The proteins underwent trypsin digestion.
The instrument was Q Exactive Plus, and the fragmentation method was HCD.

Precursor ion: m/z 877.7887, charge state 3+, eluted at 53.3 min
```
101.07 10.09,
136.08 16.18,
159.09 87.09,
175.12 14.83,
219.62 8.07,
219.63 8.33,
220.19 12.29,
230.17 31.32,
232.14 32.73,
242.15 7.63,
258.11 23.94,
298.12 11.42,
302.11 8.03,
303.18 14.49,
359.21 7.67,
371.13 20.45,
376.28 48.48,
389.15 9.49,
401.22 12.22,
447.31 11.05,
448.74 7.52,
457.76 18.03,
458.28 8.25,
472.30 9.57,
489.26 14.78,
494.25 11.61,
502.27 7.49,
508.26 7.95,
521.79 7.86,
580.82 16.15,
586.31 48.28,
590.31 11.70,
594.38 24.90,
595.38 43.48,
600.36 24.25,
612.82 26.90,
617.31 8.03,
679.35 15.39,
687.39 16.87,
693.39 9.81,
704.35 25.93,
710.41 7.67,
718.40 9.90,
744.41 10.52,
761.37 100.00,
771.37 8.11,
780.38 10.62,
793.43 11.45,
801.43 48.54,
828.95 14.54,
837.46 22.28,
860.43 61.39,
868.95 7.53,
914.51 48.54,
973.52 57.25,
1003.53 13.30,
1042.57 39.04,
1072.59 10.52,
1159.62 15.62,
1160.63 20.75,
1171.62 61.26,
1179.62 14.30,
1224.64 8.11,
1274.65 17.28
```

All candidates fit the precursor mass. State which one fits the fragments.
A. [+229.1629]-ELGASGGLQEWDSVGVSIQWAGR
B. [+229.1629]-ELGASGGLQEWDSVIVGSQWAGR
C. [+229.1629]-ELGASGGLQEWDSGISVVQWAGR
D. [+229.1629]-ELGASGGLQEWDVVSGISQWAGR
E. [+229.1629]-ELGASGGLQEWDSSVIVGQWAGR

B, that is, [+229.1629]-ELGASGGLQEWDSVIVGSQWAGR.

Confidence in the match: near certain
Ion assignments:
immonium Q	101.07
immonium W	159.09
y1	175.12
whole tag	230.17
y2	232.14
int LQ	242.15
int QE	258.11
int WD	302.11
y3	303.18
b1	359.21
int WDS-H2O	371.13
int WDS	389.15
b2	472.30
y4	489.26
b4	600.36
y5	617.31
b5	687.39
y6	704.35
b6	744.41
y7	761.37
b7	801.43
y8	860.43
b8	914.51
y9	973.52
b9	1042.57
y10	1072.59
y11	1159.62
b10	1171.62
y12	1274.65